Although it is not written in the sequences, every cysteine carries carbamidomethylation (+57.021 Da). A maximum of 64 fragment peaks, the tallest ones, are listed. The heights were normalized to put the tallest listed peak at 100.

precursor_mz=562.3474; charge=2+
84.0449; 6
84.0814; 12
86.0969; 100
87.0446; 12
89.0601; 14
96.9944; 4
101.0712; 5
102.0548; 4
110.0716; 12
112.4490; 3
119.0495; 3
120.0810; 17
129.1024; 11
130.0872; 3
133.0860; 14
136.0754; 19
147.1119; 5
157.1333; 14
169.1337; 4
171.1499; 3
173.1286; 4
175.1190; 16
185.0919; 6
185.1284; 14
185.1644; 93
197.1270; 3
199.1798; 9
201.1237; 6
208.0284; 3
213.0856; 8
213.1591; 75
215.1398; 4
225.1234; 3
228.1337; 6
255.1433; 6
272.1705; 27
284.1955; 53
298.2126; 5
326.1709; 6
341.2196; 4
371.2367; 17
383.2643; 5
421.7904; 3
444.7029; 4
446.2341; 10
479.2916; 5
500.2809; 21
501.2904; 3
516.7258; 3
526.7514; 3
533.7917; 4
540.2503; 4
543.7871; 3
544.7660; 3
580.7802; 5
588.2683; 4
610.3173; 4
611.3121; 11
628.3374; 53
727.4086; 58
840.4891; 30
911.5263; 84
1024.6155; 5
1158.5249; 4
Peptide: VLALVQEVPR (0.99)
Chemical formula: C51H90N14O14
Mass error: +3.7 ppm
Matched intensity: 75%
Bonds covered: 9 of 9
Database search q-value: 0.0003
Precursor neutral mass: 1122.680 Da
What each peak is: 84.0449: immonium E-H2O, 86.0969: immonium L/I, 101.0712: immonium Q, 102.0548: immonium E, 157.1333: internal LA-CO, 169.1337: internal VP-CO, 175.1190: y1, 185.1284: internal LA, 185.1644: a2, 197.1270: internal VP, 213.1591: b2, 228.1337: internal VQ, 255.1433: y2-NH3, 272.1705: y2, 284.1955: b3, 298.2126: internal LAL, 326.1709: internal EVP, 341.2196: internal LVQ, 371.2367: y3, 500.2809: y4, 611.3121: y5-NH3, 628.3374: y5, 727.4086: y6, 840.4891: y7, 911.5263: y8, 1024.6155: y9

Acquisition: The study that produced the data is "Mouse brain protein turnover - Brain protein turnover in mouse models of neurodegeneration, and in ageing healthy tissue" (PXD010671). Biological source: Mus musculus. The sample: medium: heavy lysine (13C6-lysine) diet. Proteins were proteolysed with trypsin. Precursors were fragmented using HCD; instrument: Q Exactive.